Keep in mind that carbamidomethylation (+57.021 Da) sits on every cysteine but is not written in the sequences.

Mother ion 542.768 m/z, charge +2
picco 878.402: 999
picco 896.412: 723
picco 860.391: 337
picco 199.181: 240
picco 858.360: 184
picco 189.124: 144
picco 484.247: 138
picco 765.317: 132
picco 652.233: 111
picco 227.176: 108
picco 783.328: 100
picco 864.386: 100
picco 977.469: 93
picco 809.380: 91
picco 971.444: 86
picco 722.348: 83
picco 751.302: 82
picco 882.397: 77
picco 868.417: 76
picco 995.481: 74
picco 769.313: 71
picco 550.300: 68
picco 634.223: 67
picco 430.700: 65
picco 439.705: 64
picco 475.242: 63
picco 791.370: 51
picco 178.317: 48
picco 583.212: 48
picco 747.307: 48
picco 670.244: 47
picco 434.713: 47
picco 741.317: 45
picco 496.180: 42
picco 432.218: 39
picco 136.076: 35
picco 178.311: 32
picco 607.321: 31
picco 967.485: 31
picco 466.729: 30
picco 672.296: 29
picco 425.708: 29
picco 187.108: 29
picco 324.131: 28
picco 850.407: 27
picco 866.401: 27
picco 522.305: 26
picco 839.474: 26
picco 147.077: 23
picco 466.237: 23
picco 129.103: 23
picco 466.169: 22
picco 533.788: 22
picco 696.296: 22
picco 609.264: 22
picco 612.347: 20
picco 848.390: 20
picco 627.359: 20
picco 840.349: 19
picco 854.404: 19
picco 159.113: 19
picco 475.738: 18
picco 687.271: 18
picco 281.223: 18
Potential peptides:
* ILGEHGDSSVA [0.99]
PTMs: none; Formula: C45H73N13O18; Share of listed intensity explained: 62%; Bond coverage: 9 of 10; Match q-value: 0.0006; From protein: L-lactate dehydrogenase B chain (LDHB, P07195); Species: Homo sapiens; Neutral mass: 1083.521 Da; Cleavage: one end was not made by the enzyme; Order taken from the database: G3-E4
Peak assignments: 189.124 y2, 672.296 y7, 858.360 y9, 971.444 y10, 227.176 b2, 550.300 b5, 607.321 b6, 722.348 b7, 809.380 b8, 896.412 b9, 995.481 b10, 783.328 y8-H2O, 840.349 y9-H2O, 791.370 b8-H2O, 878.402 b9-H2O, 439.705 b9-H2O(2+), 977.469 b10-H2O, 199.181 a2, 522.305 a5, 868.417 a9, 967.485 a10, 159.113 int. SV-CO, 187.108 int. SV, 324.131 int. GEH

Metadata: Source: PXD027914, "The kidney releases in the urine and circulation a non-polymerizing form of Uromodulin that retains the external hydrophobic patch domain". The origin of the sample is Homo sapiens. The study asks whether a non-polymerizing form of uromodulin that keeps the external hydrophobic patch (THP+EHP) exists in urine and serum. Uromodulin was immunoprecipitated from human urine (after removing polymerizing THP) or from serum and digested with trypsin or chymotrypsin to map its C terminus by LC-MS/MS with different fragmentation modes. Recorded for this sample: method: Orbitrap Fusion Lumos, chymotrypsin digest, EThcD. Cleaved with chymotrypsin. Fragmented by HCD.